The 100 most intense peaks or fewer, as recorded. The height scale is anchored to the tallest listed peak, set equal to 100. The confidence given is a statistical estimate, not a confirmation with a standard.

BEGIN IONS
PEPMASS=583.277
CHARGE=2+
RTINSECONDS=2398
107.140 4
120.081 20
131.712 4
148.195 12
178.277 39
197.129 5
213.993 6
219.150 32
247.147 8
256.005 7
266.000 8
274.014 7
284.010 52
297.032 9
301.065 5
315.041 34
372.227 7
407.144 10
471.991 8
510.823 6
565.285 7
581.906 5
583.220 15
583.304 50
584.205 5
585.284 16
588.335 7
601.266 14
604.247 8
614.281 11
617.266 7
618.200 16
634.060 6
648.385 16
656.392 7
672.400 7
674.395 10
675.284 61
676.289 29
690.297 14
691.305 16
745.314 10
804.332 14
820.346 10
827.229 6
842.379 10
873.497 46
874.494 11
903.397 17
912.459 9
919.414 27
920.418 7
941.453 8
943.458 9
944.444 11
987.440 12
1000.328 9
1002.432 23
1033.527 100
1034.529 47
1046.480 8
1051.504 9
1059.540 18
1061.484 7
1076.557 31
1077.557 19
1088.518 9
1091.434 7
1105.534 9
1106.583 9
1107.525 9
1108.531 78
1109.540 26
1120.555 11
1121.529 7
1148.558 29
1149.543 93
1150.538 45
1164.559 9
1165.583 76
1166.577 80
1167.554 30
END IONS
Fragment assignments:
407.144 → y3
691.305 → y5
820.346 → y6
919.414 → y7
675.284 → z5
804.332 → z6
903.397 → z7
247.147 → b2
648.385 → c5
873.497 → c7
1033.527 → c8
676.289 → z5+1
219.150 → a2
120.081 → immonium F
874.494 → c7 iso1
920.418 → y7 iso1
1034.529 → c8 iso1
Best candidate: FVVERQPC[Carbamidomethyl]M
Confidence: confident
Modifications: carbamidomethylation on C8
Molecular formula: C50H80N14O14S2
Theoretical neutral mass: 1164.5420 Da
Explained intensity: 29%
Bonds covered: 7 of 8
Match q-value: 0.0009
Neutral mass: 1164.539 Da

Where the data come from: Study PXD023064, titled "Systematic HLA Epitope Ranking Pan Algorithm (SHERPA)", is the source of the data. Source organism: Homo sapiens. Measurement was carried out with no protease digestion. The instrument in this experiment was Orbitrap Fusion Lumos; ions were fragmented by EThcD.